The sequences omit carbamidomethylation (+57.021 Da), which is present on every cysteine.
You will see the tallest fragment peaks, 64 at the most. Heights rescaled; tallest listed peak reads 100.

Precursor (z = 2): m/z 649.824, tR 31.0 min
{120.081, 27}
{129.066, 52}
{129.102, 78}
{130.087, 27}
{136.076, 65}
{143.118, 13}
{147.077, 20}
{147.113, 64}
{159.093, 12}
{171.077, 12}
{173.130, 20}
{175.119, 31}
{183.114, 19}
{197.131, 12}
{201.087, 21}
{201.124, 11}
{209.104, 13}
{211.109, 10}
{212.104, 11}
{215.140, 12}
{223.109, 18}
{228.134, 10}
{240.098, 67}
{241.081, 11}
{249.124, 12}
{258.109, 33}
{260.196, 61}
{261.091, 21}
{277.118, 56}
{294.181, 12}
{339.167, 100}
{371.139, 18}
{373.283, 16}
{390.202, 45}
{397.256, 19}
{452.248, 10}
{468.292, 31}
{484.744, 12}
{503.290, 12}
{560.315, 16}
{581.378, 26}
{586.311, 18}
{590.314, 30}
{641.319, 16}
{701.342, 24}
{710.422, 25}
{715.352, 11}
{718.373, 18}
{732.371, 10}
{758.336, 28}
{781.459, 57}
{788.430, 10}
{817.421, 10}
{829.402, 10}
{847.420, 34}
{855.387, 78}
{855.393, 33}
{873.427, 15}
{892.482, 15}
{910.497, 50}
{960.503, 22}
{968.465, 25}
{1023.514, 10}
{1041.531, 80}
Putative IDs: {"EQMEAEIAHLK": 0.99}
PTMs: none; Elemental formula: C55H91N15O19S; Calculated mass: 1297.6336 Da; Bond coverage: 9 of 10; Protein's organism: Homo sapiens; Precursor neutral mass: 1297.633 Da; Order taken from the database: E1-Q2
Assignments:
129.10 y1-H2O
130.09 y1-NH3
147.11 y1
240.10 b2-H2O
241.08 b2-NH3
258.11 b2
260.20 y2
371.14 b3-H2O
397.26 y3
468.29 y4
581.38 y5
641.32 precursor-NH3++
710.42 y6
781.46 y7
892.48 y8-H2O
910.50 y8
1041.53 y9

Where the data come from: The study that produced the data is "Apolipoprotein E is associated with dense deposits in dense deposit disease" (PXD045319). Biological source: Homo sapiens. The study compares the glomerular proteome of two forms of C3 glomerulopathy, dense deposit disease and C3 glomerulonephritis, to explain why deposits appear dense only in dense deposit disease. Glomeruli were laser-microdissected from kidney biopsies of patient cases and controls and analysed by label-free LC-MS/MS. The protease here was trypsin.